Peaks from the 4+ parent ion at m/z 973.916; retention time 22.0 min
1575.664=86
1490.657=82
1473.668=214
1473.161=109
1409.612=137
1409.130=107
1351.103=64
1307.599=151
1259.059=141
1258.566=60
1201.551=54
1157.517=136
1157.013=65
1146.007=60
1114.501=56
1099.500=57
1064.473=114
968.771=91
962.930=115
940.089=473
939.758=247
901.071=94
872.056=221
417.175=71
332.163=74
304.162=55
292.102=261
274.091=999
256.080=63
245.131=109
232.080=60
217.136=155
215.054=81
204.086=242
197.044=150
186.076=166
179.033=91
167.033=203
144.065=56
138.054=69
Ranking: no peptide assigned
Observed mass: 3891.635 Da

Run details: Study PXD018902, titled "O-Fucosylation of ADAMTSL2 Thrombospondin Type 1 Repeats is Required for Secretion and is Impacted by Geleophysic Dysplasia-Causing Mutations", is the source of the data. Origin (species): Mus musculus. Sample details: strain: HEK293T (expression host); material: purified recombinant ADAMTSL2-Myc-6xHis protein. The enzyme used for digestion was trypsin. Fragmentation by HCD; spectra measured on Q Exactive.